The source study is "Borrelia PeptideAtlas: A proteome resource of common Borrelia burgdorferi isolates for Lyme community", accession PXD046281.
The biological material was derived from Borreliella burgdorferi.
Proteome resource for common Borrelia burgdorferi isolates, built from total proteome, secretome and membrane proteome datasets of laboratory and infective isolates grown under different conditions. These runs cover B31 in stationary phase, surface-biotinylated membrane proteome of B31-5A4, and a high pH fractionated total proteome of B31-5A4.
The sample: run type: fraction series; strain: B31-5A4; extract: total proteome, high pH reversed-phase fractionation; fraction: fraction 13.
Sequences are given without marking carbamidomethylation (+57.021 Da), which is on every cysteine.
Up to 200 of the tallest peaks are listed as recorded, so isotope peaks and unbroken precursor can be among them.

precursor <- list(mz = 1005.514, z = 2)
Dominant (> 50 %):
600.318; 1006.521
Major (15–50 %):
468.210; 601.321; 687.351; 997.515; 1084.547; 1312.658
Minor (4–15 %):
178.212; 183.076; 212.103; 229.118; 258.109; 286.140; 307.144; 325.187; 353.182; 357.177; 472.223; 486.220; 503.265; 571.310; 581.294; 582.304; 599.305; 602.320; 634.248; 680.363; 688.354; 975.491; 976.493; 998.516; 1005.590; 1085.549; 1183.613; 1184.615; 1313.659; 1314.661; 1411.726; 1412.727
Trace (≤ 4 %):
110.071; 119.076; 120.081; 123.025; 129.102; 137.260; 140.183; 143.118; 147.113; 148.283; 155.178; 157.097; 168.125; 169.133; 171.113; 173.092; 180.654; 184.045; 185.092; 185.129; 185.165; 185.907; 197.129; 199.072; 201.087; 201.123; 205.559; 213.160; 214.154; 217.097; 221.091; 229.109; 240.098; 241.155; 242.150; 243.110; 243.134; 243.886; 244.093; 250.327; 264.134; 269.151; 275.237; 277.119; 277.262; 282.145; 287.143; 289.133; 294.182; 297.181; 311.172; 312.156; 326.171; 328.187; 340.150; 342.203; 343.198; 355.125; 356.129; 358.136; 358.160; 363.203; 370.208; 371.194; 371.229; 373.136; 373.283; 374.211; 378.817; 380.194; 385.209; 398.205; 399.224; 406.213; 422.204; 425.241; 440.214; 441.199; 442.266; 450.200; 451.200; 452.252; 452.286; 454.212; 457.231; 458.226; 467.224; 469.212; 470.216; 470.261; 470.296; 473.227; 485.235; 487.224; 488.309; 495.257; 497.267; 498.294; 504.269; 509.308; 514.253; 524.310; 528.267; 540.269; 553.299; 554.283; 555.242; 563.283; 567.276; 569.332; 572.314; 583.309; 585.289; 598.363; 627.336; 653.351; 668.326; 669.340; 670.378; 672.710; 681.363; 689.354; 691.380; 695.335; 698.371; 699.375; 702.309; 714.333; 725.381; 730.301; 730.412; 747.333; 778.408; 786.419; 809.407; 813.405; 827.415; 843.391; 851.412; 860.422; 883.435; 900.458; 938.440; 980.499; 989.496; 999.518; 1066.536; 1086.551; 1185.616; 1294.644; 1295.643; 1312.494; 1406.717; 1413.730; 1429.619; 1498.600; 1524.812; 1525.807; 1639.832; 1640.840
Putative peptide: EAGLDLVEVSPNVSPPVCK (99%)
Modifications: only the fixed ones
Backbone bonds with an ion: 17 of 18
Interpreted peaks: y1-H2O (129.102); int GL-CO (143.118); y1 (147.113); int SP-CO (157.097); int PV-CO (169.133); int GL (171.113); a2 (173.092); b2-H2O (183.076); int SP (185.092); int LV-CO (185.165); int PV (197.129); b2 (201.087); int LD-CO (201.123); int PN (212.103); int LV (213.160); int LD (229.118); b3-H2O (240.098); int AGL (242.150); b3 (258.109); int SPP-H2O (264.134); int SPP (282.145); int GLD (286.140); int GLD M+1 (287.143); y2-H2O (289.133); int PPV (294.182); y2 (307.144); int PNV (311.172); int DLV (328.187); int LDL (342.203); a4 (343.198); b4-H2O (353.182); int AGLD (357.177); b4 (371.194); int VSPN (398.205); int GLDL (399.224); y3 (406.213); int PPVC (454.212); int DLVE (457.231); a5 (458.226); b5-H2O (468.210); b5-H2O M+1 (469.212); b5-H2O M+2 (470.216); b5 (486.220); b5 M+1 (487.224); int PNVSP (495.257); y4 (503.265); y4 M+1 (504.269); a6 (571.310); a6 M+1 (572.314); b6-H2O (581.294); b6 (599.305); y5 (600.318); y5 M+1 (601.321); y5 M+2 (602.320); y6-H2O (669.340); a7 (670.378); b7-H2O (680.363); b7-H2O M+1 (681.363); y6 (687.351); y6 M+1 (688.354); y6 M+2 (689.354); b7 (698.371); b7 M+1 (699.375); y7 (786.419); b8-H2O (809.407); b8 (827.415); y8-NH3 (883.435); y8 (900.458); y9 (997.515); y9 M+1 (998.516); y9 M+2 (999.518); y10-H2O (1066.536); y10 (1084.547); y10 M+1 (1085.549); y10 M+2 (1086.551); y11 (1183.613); y11 M+1 (1184.615); y11 M+2 (1185.616); y12-H2O (1294.644); y12-H2O M+1 (1295.643); y12 (1312.658); y12 M+1 (1313.659); y12 M+2 (1314.661); y13 (1411.726); y13 M+1 (1412.727); y13 M+2 (1413.730); y14 (1524.812); y14 M+1 (1525.807); y15 (1639.832); y15 M+1 (1640.840)